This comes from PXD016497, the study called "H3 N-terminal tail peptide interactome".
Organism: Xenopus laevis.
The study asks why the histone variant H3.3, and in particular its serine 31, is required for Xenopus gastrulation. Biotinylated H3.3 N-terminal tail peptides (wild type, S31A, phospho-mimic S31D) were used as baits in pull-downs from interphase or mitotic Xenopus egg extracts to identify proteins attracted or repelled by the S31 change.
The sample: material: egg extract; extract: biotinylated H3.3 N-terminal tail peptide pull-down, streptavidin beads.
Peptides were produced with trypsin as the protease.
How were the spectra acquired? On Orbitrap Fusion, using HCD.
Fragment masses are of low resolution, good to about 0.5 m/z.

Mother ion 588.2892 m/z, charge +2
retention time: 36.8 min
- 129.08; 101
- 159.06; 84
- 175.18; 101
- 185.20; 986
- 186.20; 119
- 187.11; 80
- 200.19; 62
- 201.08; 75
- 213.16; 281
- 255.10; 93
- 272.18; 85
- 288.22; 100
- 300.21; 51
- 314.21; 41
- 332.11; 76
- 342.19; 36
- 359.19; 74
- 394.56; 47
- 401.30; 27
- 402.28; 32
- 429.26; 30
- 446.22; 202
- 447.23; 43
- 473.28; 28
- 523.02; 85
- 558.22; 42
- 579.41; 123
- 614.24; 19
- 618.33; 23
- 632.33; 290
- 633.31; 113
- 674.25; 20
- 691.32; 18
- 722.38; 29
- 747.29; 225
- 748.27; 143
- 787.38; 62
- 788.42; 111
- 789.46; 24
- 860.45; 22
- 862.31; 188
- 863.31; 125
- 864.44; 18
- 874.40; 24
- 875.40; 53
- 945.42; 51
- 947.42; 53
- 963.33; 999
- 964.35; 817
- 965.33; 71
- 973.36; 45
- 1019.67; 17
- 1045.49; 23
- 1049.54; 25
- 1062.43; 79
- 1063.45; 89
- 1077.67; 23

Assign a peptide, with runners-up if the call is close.
LVTDDWSSPR
Confidence: 0.99
Alternatives: none

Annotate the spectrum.
mz,ion
175.18,y1
272.18,y2
359.19,y3
446.22,y4
632.33,y5
747.29,y6
862.31,y7
963.33,y8
1062.43,y9
213.16,b2
314.21,b3
429.26,b4
255.10,y2-NH3
342.19,y3-NH3
614.24,y5-H2O
945.42,y8-H2O
1045.49,y9-NH3
185.20,a2
401.30,a4
973.36,a9
579.41,prec-H2O^2
159.06,W immonium
447.23,y4 M+1
633.31,y5 M+1
863.31,y7 M+1

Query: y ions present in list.
y1, y2, y3, y4, y5, y6, y7, y8 and y9.

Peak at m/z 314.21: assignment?
Peak m/z 314.21 -> b3: the first 3 residues (LVT), charge 1+.

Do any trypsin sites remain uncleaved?
It has none.